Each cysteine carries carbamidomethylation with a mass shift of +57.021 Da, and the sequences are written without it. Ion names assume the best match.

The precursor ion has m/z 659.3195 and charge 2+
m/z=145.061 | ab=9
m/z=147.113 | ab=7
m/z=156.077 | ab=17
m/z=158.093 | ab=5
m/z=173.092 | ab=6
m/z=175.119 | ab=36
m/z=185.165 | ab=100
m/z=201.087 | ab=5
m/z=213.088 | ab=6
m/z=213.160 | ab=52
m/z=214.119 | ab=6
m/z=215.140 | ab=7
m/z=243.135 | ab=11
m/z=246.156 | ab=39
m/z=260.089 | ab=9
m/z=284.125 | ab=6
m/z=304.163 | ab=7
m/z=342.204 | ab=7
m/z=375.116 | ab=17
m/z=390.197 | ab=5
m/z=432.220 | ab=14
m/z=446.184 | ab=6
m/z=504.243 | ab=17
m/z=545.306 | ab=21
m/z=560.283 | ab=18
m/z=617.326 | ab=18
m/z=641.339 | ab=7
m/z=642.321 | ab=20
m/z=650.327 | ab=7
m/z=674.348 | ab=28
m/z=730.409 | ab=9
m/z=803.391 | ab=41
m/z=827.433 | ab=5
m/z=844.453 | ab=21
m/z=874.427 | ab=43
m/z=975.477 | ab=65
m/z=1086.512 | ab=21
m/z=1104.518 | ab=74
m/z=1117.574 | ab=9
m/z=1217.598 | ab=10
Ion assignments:
| m/z | ion |
|---|---|
| 844.453 | y7+ |
| 617.326 | y5+ |
| 504.243 | y4+ |
| 375.116 | b4+ |
| 260.089 | b3+ |
| 730.409 | y6+ |
| 145.061 | b2+ |
| 147.113 | y1+ |
| 390.197 | y3+ |
| 827.433 | y7-NH3+ |
Best candidate: SGDDVNLINNEK
Probability correct: 90%
Runners-up: none close
Mods: none
Chemical formula: C53H88N16O23
Monoisotopic mass: 1316.6208 Da
Precursor error: +2.7 ppm
Explained intensity: 15%
Cleavages seen: 9 of 11
Observed mass: 1316.624 Da
Order not fixed by the main ion series: S1-G2, N10-E11
Likely co-fragmented peptide: VLETAEEIQER (2+, m/z 658.84): y1+ 175.119, b2+ 213.160, y2+ 304.163, b3+ 342.204, y3+ 432.220, y4+ 545.306, y5+ 674.348, y6+ 803.391, y7+ 874.427, y8+ 975.477, y9+ 1104.518, y10+ 1217.598

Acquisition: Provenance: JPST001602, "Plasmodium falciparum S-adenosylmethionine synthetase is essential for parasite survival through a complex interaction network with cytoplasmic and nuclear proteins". The digest was prepared with trypsin. Spectra were acquired by HCD fragmentation.